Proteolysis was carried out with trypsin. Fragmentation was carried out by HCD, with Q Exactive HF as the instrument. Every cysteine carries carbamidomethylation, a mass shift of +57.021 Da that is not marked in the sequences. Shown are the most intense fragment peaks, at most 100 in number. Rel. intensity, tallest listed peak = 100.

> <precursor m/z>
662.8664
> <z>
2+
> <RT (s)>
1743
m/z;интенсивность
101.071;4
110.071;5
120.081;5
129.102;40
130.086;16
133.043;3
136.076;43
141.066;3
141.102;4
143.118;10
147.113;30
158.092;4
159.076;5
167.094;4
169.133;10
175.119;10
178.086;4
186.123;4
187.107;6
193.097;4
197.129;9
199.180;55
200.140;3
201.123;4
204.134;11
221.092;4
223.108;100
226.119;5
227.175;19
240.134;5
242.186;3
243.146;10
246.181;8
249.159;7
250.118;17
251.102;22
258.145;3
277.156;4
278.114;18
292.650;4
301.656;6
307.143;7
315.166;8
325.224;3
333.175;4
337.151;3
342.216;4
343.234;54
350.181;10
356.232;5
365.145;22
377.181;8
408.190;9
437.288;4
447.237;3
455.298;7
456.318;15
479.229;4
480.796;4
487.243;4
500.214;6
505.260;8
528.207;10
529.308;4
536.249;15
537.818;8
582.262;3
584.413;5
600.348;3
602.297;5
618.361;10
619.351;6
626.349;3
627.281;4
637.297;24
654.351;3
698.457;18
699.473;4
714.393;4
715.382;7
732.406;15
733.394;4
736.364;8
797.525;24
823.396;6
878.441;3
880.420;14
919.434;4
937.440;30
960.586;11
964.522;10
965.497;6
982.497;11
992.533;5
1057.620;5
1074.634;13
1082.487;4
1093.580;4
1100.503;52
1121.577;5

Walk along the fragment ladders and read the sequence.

Neutral mass 1323.718 Da (precursor m/z 662.8664, 2+).

Reading from the C-terminal end, the y series starts at water plus a proton (19.018):
y1 147.113: +128.095 = K
y2 246.181: +99.068 = V
y3 343.234: +97.053 = P
y4 456.318: +113.084 = L/I
y5 584.413: +128.095 = K
y6 698.457: +114.044 = N
y7 797.525: +99.068 = V
y8 960.586: +163.061 = Y
y9 1074.634: +114.048 = N
Last y ion to whole peptide (MH+): 250.09 = perhaps S + Y (order unknown)

b ions read from the N-terminal end; the starting point is a proton (1.007):
b2 251.102: +250.095 = perhaps S + Y (order unknown)
b3 365.145: +114.043 = N
b4 528.207: +163.062 = Y
b5 627.281: +99.074 = V
b(n) 982.497: +355.216 = an unassigned stretch
Final b -> MH+ less water: 324.22 = an unassigned stretch

So far the sequence reads {250.095}NYVNKLPVK, with masses in place of the unread parts. Mass does not tell L from I, so L stands for either.

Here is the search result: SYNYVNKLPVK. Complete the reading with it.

The gap of 250.095 is SY, calculated 250.095.
Its calculated mass is 1323.719 Da, and the precursor gives 1323.718.

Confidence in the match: near certain, 99%
Ions assigned: {"y1-H2O": 129.102, "y1-NH3": 130.086, "immonium Y": 136.076, "y1": 147.113, "int PV-CO": 169.133, "int PV": 197.129, "a2": 223.108, "int KL": 242.186, "int NK": 243.146, "y2": 246.181, "int YN-CO": 250.118, "b2": 251.102, "int YN": 278.114, "y3-H2O": 325.224, "a3": 337.151, "y3": 343.234, "int NKL": 356.232, "b3": 365.145, "int NYV": 377.181, "int VNKL": 455.298, "y4": 456.318, "y8²⁺": 480.796, "a4": 500.214, "b4": 528.207, "y9-NH3²⁺": 529.308, "y9²⁺": 537.818, "y5": 584.413, "y10²⁺": 619.351, "b5": 627.281, "parent-NH3²⁺": 654.351, "y6": 698.457, "y7": 797.525, "y8": 960.586, "b8": 982.497, "y9": 1074.634}
Probably co-isolated: IIYGGSVTGATCK [z=2] - b2 227.175, y2 307.143, y3 408.190, y4 479.229, y5 536.249, y6 637.297, y7 736.364, y8 823.396, y9 880.420, y10 937.440, y11 1100.503